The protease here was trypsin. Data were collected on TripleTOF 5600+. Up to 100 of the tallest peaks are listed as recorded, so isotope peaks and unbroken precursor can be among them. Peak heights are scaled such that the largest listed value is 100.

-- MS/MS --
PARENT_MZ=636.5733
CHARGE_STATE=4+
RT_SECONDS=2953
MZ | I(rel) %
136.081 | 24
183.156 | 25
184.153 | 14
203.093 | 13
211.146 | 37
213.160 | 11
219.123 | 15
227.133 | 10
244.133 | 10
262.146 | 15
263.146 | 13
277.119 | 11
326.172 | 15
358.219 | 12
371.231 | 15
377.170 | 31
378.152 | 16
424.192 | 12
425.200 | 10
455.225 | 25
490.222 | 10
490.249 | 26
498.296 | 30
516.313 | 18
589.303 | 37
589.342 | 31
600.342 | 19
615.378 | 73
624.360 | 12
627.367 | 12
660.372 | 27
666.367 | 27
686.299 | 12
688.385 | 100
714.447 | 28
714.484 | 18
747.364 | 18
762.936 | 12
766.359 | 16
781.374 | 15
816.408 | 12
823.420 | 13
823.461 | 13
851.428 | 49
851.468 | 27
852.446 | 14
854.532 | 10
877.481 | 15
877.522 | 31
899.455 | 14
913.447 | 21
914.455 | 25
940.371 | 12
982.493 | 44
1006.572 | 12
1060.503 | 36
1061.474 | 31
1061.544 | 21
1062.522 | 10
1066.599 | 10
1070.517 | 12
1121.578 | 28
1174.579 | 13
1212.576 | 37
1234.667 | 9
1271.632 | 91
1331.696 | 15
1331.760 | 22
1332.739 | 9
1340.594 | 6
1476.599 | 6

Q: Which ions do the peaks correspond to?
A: 516.313: y4; 615.378: y5; 714.447: y6; 877.522: y7; 1006.572: y8; 1121.578: y9; 1234.667: y10; 1331.696: y11; 666.367: y11²⁺; 490.249: b4; 589.303: b5; 688.385: b6; 851.428: b7; 982.493: b8; 1212.576: b10; 371.231: y3-NH3; 326.172: int. PID

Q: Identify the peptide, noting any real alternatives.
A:
- RGFEVVYMTEPIDEYVVQQLK [high, 99%]

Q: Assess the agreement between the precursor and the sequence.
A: Error in ppm: -5.4 (calculated m/z 636.5767).